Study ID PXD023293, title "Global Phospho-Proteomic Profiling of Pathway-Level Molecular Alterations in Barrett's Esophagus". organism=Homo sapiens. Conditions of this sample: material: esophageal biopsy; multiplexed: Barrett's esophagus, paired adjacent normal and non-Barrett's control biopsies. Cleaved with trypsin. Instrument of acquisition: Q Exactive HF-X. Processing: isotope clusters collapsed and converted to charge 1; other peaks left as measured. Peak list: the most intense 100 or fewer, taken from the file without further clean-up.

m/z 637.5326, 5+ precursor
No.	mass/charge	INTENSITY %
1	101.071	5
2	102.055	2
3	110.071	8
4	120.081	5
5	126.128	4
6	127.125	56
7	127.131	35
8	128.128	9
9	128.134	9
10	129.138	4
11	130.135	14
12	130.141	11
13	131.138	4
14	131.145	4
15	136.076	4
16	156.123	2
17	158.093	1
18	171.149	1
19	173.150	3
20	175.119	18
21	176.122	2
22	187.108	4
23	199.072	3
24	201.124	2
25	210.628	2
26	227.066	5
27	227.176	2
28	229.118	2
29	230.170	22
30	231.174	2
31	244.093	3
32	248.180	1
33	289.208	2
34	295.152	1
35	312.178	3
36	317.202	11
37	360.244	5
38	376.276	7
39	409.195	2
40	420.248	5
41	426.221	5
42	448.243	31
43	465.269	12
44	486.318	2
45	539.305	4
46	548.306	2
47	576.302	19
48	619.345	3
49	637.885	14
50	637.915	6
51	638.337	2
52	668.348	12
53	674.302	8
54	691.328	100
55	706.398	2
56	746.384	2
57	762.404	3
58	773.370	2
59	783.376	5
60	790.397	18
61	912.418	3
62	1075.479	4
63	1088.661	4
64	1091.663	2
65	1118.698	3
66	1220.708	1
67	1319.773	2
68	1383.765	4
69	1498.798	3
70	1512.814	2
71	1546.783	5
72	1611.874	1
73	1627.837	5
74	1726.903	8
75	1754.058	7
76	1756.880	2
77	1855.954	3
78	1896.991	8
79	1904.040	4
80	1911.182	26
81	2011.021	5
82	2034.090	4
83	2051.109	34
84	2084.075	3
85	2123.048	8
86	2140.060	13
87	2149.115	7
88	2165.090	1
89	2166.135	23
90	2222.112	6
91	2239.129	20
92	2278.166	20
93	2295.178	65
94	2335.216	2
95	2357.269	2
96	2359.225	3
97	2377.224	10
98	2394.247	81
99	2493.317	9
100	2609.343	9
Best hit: (+229.16)-SMQDVVEDFK(+229.16)NK(+229.16)YEDEINHR
Probability: 0.99
Modifications: a TMT 6/10/11-plex tag on the N-terminus, a TMT 6/10/11-plex tag on K10 and a TMT 6/10/11-plex tag on K12; Calculated monoisotopic mass: 3182.6275 Da; Bond coverage: 18 of 19; Protein: Keratin, type II cytoskeletal 7 (KRT7, P08729); Location: 168-187; Protein's organism: Homo sapiens; Precursor neutral mass: 3182.627 Da
Peaks accounted for:
mz,ion
101.07,imm(Q)
102.06,imm(E)
110.07,imm(H)
120.08,imm(F)
126.13,tag reporter
127.13,tag reporter
127.13,tag reporter
128.13,tag reporter
128.13,tag reporter
129.14,tag reporter
130.14,tag reporter
130.14,tag reporter
131.14,tag reporter
131.15,tag reporter
136.08,imm(Y)
158.09,y1-NH3
175.12,y1
176.12,y1 M+1
201.12,internal-VE-CO
229.12,internal-VE
230.17,tag ion
231.17,tag ion M+1
244.09,internal-QD
289.21,a1
295.15,y2-NH3
312.18,y2
317.20,b1
409.20,y3-NH3
420.25,a2
426.22,y3
448.24,b2
539.31,y4
548.31,a3
576.30,b3
668.35,y5
674.30,b4-NH3
691.33,b4
762.40,a5
773.37,b5-NH3
783.38,y6
790.40,b5
912.42,y7
1075.48,y8
1546.78,y10
1904.04,y11
2034.09,y12-NH3
2051.11,y12
2149.12,y13-NH3
2166.14,y13
2278.17,y14-NH3
2295.18,y14
2377.22,y15-NH3
2394.25,y15
2493.32,y16